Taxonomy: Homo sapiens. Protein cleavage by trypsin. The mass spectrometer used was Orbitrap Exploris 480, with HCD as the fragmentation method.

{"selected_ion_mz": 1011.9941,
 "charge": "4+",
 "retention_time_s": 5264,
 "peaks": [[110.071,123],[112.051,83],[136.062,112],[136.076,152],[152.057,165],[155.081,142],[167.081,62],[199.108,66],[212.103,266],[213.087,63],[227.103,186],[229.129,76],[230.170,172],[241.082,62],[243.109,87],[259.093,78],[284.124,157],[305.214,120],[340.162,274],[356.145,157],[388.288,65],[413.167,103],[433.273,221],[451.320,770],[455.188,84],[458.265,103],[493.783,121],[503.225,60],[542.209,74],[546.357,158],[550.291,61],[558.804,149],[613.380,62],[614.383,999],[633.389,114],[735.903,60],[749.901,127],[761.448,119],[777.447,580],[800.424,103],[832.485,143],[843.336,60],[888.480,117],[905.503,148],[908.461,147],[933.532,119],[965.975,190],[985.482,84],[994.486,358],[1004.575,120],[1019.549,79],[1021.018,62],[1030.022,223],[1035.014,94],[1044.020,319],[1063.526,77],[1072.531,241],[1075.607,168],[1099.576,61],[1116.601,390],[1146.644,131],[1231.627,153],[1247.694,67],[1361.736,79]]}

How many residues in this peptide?
Number of residues: 32.

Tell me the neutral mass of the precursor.
First m/z − 1.00728, then × 4: 4043.947 Da.

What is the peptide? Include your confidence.
[+304.2071]-QLSQATAAATNHTTDN[+0.9840]GVGPEEESVDPNQYYK[+304.2071]
Match confidence: confident, 98%

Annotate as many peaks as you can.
{"110.07": "imm(H)", "136.08": "imm(Y)", "155.08": "GP internal", "199.11": "PE-CO internal", "212.10": "PN internal", "213.09": "DP internal", "227.10": "PE internal", "241.08": "EE-H2O internal", "243.11": "NQ internal", "259.09": "EE internal", "284.12": "GPE internal", "305.21": "tag ion", "340.16": "HTT internal", "356.15": "PEE internal", "413.17": "GPEE internal", "433.27": "b(1)", "451.32": "y(1)", "455.19": "HTTD internal", "503.23": "PNQY internal", "546.36": "b(2)", "550.29": "y(6)-NH3 2+", "558.80": "y(6) 2+", "614.38": "y(2)", "633.39": "b(3)", "749.90": "b(12) 2+", "761.45": "b(4)", "777.45": "y(3)", "800.42": "b(13) 2+", "832.49": "b(5)", "888.48": "y(4)-NH3", "905.50": "y(4)", "908.46": "b(15) 2+", "933.53": "b(6)", "965.98": "b(16) 2+", "985.48": "b(17)-H2O 2+", "994.49": "b(17) 2+", "1004.58": "b(7)", "1019.55": "y(5)", "1035.01": "b(18)-H2O 2+", "1044.02": "b(18) 2+", "1063.53": "b(19)-H2O 2+", "1072.53": "b(19) 2+", "1075.61": "b(8)", "1099.58": "y(6)-NH3", "1116.60": "y(6)", "1146.64": "b(9)", "1231.63": "y(7)", "1247.69": "b(10)", "1361.74": "b(11)"}

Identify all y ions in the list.
y1, y2, y3, y4, y5, y6 and y7.